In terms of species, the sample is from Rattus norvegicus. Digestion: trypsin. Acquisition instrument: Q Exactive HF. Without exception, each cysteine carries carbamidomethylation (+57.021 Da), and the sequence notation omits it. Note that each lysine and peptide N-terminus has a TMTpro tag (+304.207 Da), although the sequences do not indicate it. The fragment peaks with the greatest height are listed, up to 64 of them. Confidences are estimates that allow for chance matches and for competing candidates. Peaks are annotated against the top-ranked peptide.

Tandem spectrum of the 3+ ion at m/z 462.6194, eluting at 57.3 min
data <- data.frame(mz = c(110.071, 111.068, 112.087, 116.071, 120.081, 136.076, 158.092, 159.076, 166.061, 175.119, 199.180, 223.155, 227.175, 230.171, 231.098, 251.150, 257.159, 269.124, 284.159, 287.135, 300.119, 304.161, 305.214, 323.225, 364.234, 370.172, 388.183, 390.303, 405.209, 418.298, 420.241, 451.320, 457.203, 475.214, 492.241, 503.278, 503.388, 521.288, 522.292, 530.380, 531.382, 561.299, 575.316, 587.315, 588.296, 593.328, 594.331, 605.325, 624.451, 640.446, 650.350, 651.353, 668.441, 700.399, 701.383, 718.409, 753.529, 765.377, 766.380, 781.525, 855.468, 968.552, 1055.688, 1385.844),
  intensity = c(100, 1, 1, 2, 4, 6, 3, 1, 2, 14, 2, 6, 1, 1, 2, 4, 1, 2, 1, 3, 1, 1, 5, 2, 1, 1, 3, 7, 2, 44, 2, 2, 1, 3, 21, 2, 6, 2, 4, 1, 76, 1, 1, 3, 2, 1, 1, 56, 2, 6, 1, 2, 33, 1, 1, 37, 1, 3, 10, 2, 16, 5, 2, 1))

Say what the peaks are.
  175.119 y1
  304.161 y2
  405.209 y3
  492.241 y4
  605.325 y5
  718.409 y6
  855.468 y7
  968.552 y8
  418.298 b1
  531.382 b2
  668.441 b3
  781.525 b4
  158.092 y1-NH3
  287.135 y2-NH3
  388.183 y3-NH3
  475.214 y4-NH3
  587.315 y5-H2O
  588.296 y5-NH3
  700.399 y6-H2O
  701.383 y6-NH3
  390.303 a1
  503.388 a2
  640.446 a3
  753.529 a4
  1385.844 precursor
  199.180 internal-IL-CO
  223.155 internal-IH-CO
  227.175 internal-IL
  231.098 internal-TE
  251.150 internal-IH
  364.234 internal-IHI
  110.071 imm H
  112.087 imm R-NH3
  305.214 tag ion

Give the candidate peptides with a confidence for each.
LIHILSTER
Match probability: 99%

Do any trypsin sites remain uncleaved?
None.

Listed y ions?
y1, y2, y3, y4, y5, y6, y7 and y8.

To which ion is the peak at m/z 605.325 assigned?
The ion observed at m/z 605.325 is y5. It represents the last 5 residues (LSTER), charge 1+.